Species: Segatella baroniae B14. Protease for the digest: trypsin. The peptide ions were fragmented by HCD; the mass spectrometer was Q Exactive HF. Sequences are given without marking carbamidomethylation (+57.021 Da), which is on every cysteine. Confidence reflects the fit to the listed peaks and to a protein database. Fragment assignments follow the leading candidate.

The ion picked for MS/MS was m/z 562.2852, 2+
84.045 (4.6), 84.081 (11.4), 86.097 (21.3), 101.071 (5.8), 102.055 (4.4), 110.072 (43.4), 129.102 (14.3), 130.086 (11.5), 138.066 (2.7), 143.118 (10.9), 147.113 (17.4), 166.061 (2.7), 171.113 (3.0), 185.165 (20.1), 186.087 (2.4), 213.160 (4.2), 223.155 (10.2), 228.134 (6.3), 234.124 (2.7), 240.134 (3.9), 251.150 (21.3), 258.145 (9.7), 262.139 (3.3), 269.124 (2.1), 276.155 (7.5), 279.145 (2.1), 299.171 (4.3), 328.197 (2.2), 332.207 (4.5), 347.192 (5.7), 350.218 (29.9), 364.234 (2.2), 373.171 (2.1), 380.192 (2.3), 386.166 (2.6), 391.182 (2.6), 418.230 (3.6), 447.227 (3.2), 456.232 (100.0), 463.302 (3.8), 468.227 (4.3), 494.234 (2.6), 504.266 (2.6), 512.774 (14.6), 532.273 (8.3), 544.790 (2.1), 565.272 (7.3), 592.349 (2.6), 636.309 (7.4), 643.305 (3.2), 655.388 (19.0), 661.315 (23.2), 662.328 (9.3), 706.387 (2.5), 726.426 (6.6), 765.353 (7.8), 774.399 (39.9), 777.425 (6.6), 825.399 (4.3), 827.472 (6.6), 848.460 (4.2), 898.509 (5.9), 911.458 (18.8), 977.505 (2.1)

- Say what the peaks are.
  - y_1, 147.113
- y_2, 262.139
- y_3, 391.182
- y_4, 504.266
- y_7, 825.399
- b_2, 171.113
- b_3, 299.171
- y_1-H2O, 129.102
- y_1-NH3, 130.086
- y_3-H2O, 373.171
- y_8-H2O++, 468.227
- a_2, 143.118
- imm. E-H2O, 84.045
- imm. K-NH3, 84.081
- imm. L/I, 86.097
- imm. Q, 101.071
- imm. E, 102.055

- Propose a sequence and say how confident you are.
  GIQYGTIEDK
Confidence in the match: 99%

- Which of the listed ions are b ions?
  b2 and b3.

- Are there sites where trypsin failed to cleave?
  Missed sites: 0.

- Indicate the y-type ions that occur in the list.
  y1, y2, y3, y4 and y7.

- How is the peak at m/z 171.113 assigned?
  The signal at m/z 171.113 corresponds to b_2, namely the first 2 residues (GI), charge 1+.